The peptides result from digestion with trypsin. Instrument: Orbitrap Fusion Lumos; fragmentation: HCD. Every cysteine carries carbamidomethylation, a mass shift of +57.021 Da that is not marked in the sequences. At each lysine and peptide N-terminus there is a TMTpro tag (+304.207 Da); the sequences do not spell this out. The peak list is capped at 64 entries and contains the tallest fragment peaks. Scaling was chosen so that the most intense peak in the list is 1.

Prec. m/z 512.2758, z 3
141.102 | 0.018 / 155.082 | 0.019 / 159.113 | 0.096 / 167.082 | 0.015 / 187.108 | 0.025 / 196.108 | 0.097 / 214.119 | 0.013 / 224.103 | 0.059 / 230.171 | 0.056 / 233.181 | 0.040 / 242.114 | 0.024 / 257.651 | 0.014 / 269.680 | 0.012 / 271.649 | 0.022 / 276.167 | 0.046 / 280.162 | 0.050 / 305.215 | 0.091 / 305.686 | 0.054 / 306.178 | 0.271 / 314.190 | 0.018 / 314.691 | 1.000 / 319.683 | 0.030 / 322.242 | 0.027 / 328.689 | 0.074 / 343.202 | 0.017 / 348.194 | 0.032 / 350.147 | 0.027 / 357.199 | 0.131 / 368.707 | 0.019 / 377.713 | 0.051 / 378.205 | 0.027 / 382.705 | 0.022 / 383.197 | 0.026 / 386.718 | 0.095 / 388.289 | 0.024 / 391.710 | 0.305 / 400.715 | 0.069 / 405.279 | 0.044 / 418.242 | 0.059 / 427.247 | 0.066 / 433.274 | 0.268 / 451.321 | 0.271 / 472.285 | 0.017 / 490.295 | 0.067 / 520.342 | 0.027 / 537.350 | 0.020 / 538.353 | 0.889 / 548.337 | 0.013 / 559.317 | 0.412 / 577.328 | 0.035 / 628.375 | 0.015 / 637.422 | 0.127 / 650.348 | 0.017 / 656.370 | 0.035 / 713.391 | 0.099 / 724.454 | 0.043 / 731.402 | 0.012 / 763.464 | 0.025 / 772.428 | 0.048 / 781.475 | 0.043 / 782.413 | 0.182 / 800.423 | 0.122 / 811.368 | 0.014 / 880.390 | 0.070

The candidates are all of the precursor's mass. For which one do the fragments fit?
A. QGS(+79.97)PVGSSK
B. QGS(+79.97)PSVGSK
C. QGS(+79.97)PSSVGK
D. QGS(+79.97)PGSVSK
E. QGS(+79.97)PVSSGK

D.

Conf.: 99%
Peaks accounted for:
m/z 155.08: int(PG)
m/z 159.11: int(SV-CO)
m/z 187.11: int(SV)
m/z 224.10: int(PGS-H2O)
m/z 242.11: int(PGS)
m/z 269.68: y2^2+
m/z 305.22: intact tag
m/z 405.28: a1
m/z 433.27: b1
m/z 451.32: y1
m/z 472.29: b2-H2O
m/z 490.30: b2
m/z 520.34: y2-H2O
m/z 538.35: y2
m/z 559.32: b3-H3PO4
m/z 637.42: y3
m/z 656.37: b4-H3PO4
m/z 713.39: b5-H3PO4
m/z 724.45: y4
m/z 763.46: y5-H2O
m/z 781.48: y5
m/z 800.42: b6-H3PO4
m/z 811.37: b5
m/z 880.39: b6-H2O